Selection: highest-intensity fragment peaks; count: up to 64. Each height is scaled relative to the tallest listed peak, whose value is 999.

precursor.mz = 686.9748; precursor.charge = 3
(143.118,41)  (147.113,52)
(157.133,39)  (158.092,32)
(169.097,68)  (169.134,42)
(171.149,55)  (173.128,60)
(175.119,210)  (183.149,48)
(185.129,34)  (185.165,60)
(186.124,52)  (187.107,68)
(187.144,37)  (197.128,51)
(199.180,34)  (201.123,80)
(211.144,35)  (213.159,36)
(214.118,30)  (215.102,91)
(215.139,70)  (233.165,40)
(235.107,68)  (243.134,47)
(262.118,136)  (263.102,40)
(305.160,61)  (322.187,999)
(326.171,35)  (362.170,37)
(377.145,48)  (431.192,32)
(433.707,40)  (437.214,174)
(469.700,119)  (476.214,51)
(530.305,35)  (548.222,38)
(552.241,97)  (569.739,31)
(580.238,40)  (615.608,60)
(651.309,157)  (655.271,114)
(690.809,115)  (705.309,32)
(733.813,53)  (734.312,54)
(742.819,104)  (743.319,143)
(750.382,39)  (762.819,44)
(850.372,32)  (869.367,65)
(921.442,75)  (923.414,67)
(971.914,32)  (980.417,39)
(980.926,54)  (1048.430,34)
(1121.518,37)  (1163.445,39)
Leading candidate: VDFNVPLDAEGNVVDDFR with a calcium ion in place of two protons (+37.947 Da); the site is not settled - strong, 90%
From protein: Phosphoglycerate kinase (pgk, B5Y8I0)
Interpreted peaks:
m/z 175.119: y1
m/z 322.187: y2
m/z 437.214: y3
m/z 552.241: y4
m/z 651.309: y5
m/z 750.382: y6
m/z 921.442: y8
m/z 1121.518: y10
m/z 742.819: y13++
m/z 615.608: y16+++
m/z 980.417: y17++
m/z 215.102: b2
m/z 362.170: b3
m/z 476.214: b4
m/z 158.092: y1-NH3
m/z 305.160: y2-NH3
m/z 733.813: y13-H2O++
m/z 734.312: y13-NH3++
m/z 971.914: y17-NH3++
m/z 187.107: a2
m/z 169.134: internal-VP-CO
m/z 183.149: internal-PL-CO
m/z 186.124: internal-NV-CO
m/z 197.128: internal-VP
m/z 211.144: internal-PL
m/z 214.118: internal-NV
m/z 235.107: internal-DF-CO
m/z 262.118: internal-FN
m/z 263.102: internal-DF
m/z 377.145: internal-DFN
m/z 743.319: y13++ iso1
m/z 980.926: y17++ iso1

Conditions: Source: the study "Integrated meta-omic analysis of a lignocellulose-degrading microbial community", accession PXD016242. Recorded for this sample: organism: SEM1b microbial consortium (Ruminiclostridium thermocellum, Coprothermobacter proteolyticus, Methanothermobacter thermautotrophicus and others); material: cells from culture; medium: spruce cellulose medium; time: 13 h. Digested with trypsin. MS/MS on Q Exactive, fragmentation by HCD.